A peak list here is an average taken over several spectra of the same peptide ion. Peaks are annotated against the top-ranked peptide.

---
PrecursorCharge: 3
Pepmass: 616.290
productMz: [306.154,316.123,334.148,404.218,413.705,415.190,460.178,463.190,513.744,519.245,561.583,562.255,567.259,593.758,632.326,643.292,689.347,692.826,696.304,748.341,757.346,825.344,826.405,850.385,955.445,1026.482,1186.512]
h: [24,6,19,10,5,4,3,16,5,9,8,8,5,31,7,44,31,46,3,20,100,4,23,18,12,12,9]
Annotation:
m/z 404.22: y4
m/z 519.25: y5
m/z 632.33: y6
m/z 689.35: y7
m/z 826.41: y8
m/z 413.71: y8(2+)
m/z 955.45: y9
m/z 1026.48: y10
m/z 513.74: y10(2+)
m/z 1186.51: y11
m/z 593.76: y11(2+)
m/z 643.29: y12(2+)
m/z 692.83: y13(2+)
m/z 757.35: y14(2+)
m/z 850.39: y15(2+)
m/z 567.26: y15(3+)
m/z 334.15: b2
m/z 463.19: b3
m/z 562.26: b4
m/z 748.34: y14-H2O(2+)
m/z 306.15: a2
m/z 316.12: internal WE
m/z 415.19: internal WEV
m/z 460.18: internal VC(+57.02)AE
Call: FWEVVC(+57.02)AEHGIDATGR
Confidence: 99%
Could also be: -
Share of listed intensity explained: 97%
Source protein: Tubulin beta-1 chain (TUBB1, P18025)
Residues: 20-35

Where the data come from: The sample was sourced from Zea mays. The peptide ions were fragmented by CID.